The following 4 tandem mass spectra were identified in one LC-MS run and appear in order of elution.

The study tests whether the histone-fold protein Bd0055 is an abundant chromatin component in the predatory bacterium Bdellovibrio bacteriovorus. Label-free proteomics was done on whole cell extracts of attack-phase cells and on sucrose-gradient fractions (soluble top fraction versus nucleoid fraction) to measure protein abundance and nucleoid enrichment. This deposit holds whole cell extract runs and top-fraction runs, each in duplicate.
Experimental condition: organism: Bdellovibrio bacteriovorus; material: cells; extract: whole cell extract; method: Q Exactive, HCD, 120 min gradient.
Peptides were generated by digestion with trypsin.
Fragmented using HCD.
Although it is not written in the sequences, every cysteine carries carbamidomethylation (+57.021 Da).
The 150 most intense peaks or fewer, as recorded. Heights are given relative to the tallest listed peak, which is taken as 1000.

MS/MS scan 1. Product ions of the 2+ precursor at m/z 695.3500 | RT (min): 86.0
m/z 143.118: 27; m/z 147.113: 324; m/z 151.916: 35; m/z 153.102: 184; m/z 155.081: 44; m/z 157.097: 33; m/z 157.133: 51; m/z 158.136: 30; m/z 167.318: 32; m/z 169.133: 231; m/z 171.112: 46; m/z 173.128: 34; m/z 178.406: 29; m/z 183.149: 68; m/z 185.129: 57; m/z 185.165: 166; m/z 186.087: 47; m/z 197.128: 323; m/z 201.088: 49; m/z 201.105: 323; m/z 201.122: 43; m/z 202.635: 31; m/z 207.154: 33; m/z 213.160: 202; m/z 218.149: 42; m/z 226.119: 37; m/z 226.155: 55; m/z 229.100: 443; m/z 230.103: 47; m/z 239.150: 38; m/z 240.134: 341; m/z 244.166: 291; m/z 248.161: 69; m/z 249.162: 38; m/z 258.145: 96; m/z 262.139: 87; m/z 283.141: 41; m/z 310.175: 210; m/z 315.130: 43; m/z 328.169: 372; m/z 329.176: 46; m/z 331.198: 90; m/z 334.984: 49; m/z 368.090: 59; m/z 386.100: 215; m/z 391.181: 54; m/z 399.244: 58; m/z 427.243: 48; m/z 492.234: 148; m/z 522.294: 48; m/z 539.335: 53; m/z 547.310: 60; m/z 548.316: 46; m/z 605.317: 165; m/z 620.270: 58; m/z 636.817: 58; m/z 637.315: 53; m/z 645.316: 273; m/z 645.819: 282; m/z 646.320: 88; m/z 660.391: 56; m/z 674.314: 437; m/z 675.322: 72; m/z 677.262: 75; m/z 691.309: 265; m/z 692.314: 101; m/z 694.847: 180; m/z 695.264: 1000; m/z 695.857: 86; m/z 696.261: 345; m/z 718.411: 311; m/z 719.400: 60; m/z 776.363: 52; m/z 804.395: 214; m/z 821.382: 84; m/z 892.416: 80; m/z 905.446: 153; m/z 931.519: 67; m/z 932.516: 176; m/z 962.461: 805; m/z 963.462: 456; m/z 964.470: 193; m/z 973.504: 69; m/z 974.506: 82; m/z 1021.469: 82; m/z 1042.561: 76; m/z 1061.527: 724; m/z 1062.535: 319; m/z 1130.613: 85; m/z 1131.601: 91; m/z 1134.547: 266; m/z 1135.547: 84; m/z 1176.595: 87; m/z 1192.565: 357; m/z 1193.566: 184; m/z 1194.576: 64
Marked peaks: 147.113 y1 | 244.166 y2 | 331.198 y3 | 620.270 y5 | 691.309 y6 | 804.395 y7 | 905.446 y8 | 962.461 y9 | 1061.527 y10 | 1192.565 y11 | 645.316 y12(2+) | 197.128 b2 | 328.169 b3 | 427.243 b4 | 226.155 y2-18 | 169.133 a2 | 399.244 a4 | 694.847 parent(2+) | 157.097 int(VG) | 157.133 int(LA-28) | 185.129 int(LA) | 201.105 int(PM-28) | 229.100 int(PM) | 240.134 int(VGT-18) | 258.145 int(VGT) | 230.103 int(PM)+i | 645.819 y12(2+)+i | 646.320 y12(2+)+2i | 692.314 y6+i | 963.462 y9+i | 964.470 y9+2i | 1062.535 y10+i | 1193.566 y11+i | 1194.576 y11+2i
Proposed sequence: VPMVGTLACESPK as its M+1 isotope
P(correct): 0.99
Mods: only the fixed ones
Protein: PilZ domain-containing protein (B9G79_09115, A0A1Z3N8B6)

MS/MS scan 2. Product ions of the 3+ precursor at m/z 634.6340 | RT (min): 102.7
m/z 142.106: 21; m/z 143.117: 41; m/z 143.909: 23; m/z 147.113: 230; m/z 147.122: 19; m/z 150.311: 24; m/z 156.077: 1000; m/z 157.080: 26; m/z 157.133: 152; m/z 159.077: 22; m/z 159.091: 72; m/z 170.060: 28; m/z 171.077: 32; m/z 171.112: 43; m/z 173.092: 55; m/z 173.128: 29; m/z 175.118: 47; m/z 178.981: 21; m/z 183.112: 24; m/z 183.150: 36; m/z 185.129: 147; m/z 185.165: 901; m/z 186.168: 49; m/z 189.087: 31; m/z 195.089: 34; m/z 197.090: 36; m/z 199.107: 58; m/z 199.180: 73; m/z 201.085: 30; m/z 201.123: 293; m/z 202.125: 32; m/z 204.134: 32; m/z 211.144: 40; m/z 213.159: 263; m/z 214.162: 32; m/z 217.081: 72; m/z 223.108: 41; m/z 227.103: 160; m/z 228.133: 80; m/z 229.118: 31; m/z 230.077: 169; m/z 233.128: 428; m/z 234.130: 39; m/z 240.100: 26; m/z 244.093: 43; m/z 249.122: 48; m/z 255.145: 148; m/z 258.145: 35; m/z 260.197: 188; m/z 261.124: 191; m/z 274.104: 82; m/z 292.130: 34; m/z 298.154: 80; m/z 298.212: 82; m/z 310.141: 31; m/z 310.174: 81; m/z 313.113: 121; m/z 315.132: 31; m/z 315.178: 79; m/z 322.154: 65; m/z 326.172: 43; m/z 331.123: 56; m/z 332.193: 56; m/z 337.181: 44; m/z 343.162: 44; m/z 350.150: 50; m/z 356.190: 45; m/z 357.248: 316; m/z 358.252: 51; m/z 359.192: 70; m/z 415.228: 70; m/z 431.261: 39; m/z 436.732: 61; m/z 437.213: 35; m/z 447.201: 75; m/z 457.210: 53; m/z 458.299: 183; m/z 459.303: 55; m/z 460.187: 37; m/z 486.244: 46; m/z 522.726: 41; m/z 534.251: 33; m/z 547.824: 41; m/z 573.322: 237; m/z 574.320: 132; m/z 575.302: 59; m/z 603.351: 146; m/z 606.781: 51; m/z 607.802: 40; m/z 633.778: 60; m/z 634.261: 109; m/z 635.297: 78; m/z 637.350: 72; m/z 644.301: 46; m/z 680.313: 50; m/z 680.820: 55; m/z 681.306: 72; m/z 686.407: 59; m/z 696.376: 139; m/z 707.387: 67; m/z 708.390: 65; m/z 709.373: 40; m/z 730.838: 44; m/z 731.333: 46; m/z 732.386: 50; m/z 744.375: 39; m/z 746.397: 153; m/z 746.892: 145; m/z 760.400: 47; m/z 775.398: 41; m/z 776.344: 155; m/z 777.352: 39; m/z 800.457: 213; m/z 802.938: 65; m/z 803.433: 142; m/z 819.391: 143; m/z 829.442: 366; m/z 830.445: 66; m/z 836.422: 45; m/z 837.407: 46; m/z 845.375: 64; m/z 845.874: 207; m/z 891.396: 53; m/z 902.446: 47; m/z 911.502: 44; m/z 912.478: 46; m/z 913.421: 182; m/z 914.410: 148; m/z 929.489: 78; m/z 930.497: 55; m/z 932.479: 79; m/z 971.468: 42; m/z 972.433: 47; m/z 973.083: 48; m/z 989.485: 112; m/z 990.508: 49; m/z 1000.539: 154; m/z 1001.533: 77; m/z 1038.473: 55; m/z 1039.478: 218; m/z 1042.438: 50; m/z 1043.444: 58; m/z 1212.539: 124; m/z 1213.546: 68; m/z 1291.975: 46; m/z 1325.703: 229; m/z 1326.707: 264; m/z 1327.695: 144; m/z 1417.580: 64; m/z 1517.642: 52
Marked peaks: 147.113 y1 | 204.134 y2 | 332.193 y3 | 431.261 y4 | 603.351 y6 | 732.386 y7 | 829.442 y8 | 415.228 y8(2+) | 989.485 y9 | 217.081 b2 | 274.104 b3 | 534.251 b5 | 971.468 y9-18 | 972.433 y9-17 | 189.087 a2 | 830.445 y8+i
Proposed sequence: TDGIFSYQCPETAVQGK as its M+1 isotope
P(correct): 0.85
Mods: only the fixed ones

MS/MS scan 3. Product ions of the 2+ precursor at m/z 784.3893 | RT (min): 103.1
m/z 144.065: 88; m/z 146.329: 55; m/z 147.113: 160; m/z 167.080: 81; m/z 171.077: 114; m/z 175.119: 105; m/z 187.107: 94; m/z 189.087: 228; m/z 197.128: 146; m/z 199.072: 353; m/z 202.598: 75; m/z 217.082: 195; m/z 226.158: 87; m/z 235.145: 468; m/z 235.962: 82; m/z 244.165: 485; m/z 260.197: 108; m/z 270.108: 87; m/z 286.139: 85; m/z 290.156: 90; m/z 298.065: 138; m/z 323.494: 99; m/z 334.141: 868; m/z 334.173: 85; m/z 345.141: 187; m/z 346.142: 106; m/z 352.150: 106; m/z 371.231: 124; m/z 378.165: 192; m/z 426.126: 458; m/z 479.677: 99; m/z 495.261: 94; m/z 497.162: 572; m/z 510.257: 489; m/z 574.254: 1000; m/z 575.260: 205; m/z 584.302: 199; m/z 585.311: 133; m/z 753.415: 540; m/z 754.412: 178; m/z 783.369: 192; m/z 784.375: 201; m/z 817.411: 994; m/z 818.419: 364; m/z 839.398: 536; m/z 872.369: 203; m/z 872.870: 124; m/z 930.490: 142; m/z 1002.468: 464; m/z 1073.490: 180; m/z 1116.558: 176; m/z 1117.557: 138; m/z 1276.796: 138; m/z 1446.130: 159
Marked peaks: 147.113 y1 | 244.165 y2 | 817.411 y7 | 930.490 y8 | 1116.558 y10 | 189.087 b2 | 352.150 b3 | 753.415 y7-64 | 171.077 b2-18 | 334.141 b3-18 | 286.139 int(VDA) | 346.142 int(PTM(ox)) | 378.165 int(YVD) | 574.254 int(PTM(ox)ID) | 575.260 int(PTM(ox)ID)+i | 754.412 y7-64+i | 818.419 y7+i | 1117.557 y10+i
Proposed sequence: STYVDALPTM(ox)IDPK as its M+1 isotope
P(correct): 0.99
Mods: oxidation on M10
Protein: DNA polymerase I (polA, A0A1Z3NB32)

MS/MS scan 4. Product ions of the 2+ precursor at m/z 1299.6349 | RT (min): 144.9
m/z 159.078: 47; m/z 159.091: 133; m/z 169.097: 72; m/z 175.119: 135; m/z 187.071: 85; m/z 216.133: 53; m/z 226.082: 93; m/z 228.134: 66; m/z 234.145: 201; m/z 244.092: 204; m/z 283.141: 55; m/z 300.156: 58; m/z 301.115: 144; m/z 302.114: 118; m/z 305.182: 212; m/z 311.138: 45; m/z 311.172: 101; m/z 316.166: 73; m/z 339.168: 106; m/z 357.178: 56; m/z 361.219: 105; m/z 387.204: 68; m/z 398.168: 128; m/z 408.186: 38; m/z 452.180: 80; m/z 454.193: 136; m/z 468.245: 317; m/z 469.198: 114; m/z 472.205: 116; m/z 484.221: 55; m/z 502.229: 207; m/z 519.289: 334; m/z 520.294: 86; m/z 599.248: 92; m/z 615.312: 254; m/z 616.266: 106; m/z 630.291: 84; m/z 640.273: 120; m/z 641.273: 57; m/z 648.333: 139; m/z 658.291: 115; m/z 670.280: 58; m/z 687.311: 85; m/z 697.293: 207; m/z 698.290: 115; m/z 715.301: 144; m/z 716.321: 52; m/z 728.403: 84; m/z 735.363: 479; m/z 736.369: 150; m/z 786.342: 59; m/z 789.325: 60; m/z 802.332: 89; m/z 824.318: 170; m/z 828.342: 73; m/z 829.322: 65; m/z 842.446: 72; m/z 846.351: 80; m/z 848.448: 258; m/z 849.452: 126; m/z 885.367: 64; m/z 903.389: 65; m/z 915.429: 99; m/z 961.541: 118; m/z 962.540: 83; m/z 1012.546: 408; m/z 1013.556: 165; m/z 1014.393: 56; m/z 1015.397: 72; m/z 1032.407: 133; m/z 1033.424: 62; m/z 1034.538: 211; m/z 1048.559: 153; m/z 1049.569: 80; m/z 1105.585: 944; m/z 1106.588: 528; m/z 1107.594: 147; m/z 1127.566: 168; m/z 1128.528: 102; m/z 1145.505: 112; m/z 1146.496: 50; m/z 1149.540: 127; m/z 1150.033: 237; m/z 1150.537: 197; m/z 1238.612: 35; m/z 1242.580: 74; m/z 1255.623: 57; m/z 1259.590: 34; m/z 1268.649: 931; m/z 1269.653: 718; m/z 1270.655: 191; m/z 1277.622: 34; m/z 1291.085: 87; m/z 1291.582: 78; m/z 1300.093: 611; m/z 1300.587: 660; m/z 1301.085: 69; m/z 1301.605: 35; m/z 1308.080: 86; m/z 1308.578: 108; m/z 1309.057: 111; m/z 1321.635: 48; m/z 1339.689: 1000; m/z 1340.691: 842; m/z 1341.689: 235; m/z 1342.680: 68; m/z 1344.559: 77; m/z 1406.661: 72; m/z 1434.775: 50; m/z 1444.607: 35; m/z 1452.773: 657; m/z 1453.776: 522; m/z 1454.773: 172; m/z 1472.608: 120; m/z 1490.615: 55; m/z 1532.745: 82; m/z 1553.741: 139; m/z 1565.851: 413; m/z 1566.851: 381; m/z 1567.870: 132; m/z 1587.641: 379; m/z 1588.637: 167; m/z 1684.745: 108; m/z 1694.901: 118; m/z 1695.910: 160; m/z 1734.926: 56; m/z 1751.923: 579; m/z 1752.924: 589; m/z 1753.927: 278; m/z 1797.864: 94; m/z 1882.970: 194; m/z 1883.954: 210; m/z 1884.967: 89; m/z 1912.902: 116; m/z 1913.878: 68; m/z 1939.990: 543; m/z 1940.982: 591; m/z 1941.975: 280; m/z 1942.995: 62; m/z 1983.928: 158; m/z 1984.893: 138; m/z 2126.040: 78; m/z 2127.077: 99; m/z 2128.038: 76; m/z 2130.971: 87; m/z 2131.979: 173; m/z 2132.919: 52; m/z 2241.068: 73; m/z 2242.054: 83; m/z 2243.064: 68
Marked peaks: 175.119 y1 | 361.219 y3 | 519.289 y5 | 648.333 y6 | 735.363 y7 | 848.448 y8 | 961.541 y9 | 1048.559 y10 | 1105.585 y11 | 1268.649 y12 | 1339.689 y13 | 1452.773 y14 | 1565.851 y15 | 1694.901 y16 | 1751.923 y17 | 1882.970 y18 | 1939.990 y19 | 2126.040 y20 | 2241.068 y21 | 244.092 b2 | 357.178 b3 | 472.205 b4 | 658.291 b5 | 715.301 b6 | 846.351 b7 | 1032.407 b9 | 1145.505 b10 | 1434.775 y14-18 | 226.082 b2-18 | 339.168 b3-18 | 454.193 b4-18 | 640.273 b5-18 | 697.293 b6-18 | 828.342 b7-18 | 829.322 b7-17 | 885.367 b8-18 | 1014.393 b9-18 | 1015.397 b9-17 | 630.291 a5 | 687.311 a6 | 159.078 int(GT) | 187.071 int(GE) | 228.134 int(NI) | 300.156 int(GEL) | 302.114 int(DW) | 159.091 imm W | 520.294 y5+i | 641.273 b5-18+i | 698.290 b6-18+i | 736.369 y7+i | 849.452 y8+i | 962.540 y9+i | 1049.569 y10+i | 1106.588 y11+i | 1107.594 y11+2i | 1269.653 y12+i | 1270.655 y12+2i | 1340.691 y13+i | 1341.689 y13+2i | 1453.776 y14+i | 1454.773 y14+2i | 1566.851 y15+i | 1695.910 y16+i | 1752.924 y17+i | 1753.927 y17+2i | 1940.982 y19+i | 1941.975 y19+2i | 2242.054 y21+i | 2243.064 y21+2i
Proposed sequence: ENIDWGMGELLAYGSLLSEGTSVR as its M+1 isotope
P(correct): 0.99
Mods: none
Protein: oxoglutarate dehydrogenase (succinyl-transferring) (B9G79_05650, A0A1Z3N6K0)